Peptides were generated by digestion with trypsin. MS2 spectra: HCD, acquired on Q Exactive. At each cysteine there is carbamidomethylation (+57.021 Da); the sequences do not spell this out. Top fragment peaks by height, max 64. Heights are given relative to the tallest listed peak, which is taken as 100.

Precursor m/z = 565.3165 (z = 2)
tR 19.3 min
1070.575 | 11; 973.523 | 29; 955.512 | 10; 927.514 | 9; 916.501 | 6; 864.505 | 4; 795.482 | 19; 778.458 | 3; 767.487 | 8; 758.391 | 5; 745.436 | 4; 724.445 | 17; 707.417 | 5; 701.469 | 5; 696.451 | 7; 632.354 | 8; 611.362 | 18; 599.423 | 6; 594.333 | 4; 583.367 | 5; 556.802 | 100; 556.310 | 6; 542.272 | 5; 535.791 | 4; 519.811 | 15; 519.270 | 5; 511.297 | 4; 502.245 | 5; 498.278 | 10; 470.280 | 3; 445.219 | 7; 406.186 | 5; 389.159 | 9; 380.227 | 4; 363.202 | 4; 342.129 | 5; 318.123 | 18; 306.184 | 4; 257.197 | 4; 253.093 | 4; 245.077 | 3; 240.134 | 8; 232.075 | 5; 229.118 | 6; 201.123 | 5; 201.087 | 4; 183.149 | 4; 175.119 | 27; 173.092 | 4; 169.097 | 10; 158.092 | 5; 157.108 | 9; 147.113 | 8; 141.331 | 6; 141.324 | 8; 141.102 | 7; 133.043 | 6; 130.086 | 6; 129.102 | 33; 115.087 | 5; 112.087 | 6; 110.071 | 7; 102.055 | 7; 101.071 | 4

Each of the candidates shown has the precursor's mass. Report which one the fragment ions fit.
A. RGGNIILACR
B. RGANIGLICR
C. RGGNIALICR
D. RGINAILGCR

The answer is RGGNIILACR, option A.

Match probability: 0.99
Peak labels:
Imm-R-NH3	112.087
Imm-C(cam)	133.043
y1-H2O	157.108
y1-NH3	158.092
y1	175.119
internal AC	232.075
b6++	306.184
y2-NH3	318.123
y3-NH3	389.159
y3	406.186
a5	470.280
b5	498.278
y4-NH3	502.245
y4	519.270
precursor-H2O++	556.310
precursor-NH3++	556.802
a6	583.367
b6-NH3	594.333
b6	611.362
y5	632.354
a7	696.451
b7-NH3	707.417
b7	724.445
y6	745.436
a8	767.487
b8-NH3	778.458
b8	795.482
y8	916.501
a9	927.514
b9	955.512
y9	973.523